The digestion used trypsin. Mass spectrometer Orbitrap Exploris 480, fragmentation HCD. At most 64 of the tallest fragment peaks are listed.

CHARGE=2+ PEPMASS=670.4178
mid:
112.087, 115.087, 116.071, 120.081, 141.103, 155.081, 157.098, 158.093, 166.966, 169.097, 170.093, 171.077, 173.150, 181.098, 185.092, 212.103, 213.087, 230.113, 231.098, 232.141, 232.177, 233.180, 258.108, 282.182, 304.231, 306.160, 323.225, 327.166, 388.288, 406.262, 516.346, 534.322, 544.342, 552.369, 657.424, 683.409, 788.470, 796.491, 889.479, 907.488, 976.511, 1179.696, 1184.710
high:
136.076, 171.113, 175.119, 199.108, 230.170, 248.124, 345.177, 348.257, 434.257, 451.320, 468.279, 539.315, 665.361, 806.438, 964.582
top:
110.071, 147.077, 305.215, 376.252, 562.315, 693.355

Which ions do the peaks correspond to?
y1+ +K[TMTpro]: 451.32
y2+ +T: 552.37
y3+ +M: 683.41
y4+ +L: 796.49
y6+ +PA: 964.58
b1+ +[TMTpro]-A: 376.25
b3+ +PA: 544.34
b4+ +L: 657.42
b5+ +M: 788.47
a1+: 348.26
a3+: 516.35
internal PAL: 282.18
intact tag: 305.22

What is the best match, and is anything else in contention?
[TMTpro]-APALMTK[TMTpro]
Reliability: almost certain

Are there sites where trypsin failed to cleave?
None.

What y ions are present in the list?
y1, y2, y3, y4 and y6.

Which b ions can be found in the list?
b1, b3, b4 and b5.